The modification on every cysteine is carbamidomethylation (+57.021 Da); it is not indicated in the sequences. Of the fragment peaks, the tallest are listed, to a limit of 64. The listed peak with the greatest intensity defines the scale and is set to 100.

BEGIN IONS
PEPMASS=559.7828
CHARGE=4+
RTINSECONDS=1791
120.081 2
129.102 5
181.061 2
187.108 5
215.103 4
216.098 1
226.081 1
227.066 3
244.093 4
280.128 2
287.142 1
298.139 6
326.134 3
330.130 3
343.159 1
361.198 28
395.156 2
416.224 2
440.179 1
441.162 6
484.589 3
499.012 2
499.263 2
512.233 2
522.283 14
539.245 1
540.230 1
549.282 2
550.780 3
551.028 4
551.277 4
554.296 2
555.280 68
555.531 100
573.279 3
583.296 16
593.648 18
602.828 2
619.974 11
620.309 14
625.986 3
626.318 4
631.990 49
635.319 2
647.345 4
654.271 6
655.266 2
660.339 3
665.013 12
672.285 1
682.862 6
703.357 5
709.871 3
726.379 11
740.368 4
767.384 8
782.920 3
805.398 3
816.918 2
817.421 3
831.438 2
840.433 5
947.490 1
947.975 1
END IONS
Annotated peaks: 187.108 is internal DV-CO | 215.103 is internal DV | 216.098 is a2 | 226.081 is b2-H2O | 227.066 is b2-NH3 | 244.093 is b2 | 287.142 is y4++ | 326.134 is b3-NH3 | 330.130 is internal DVD | 343.159 is b3 | 361.198 is y2 | 440.179 is b4-H2O | 441.162 is b4-NH3 | 484.589 is y12+++ | 499.012 is y17++++ | 499.263 is y17++++ isotope | 522.283 is y13+++ | 539.245 is b5-H2O | 540.230 is b5-NH3 | 555.280 is b15+++ | 555.531 is p-NH3++++ | 573.279 is y4 | 583.296 is y9++ | 593.648 is y15+++ | 631.990 is y16+++ | 647.345 is y10++ | 654.271 is b6-H2O | 665.013 is y17+++ | 672.285 is b6 | 682.862 is y11++ | 703.357 is y18+++ | 726.379 is y12++ | 782.920 is y13++ | 840.433 is y14++ | 947.490 is y16++
Putative peptide: QDVDVDLSAKPRQPNPDWR (confidence 99%)
PTMs: none | Molecular formula: C96H150N30O32 | Calculated monoisotopic mass: 2235.1032 Da | Error: -0.5 ppm | Matched intensity: 79% | Bonds covered: 12 of 18

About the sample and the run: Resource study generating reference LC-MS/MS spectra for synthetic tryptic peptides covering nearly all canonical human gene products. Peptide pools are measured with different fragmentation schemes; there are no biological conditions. The sample: run type: standard. Fragmentation technique: HCD. No biological sample was used; the peptides were synthesised.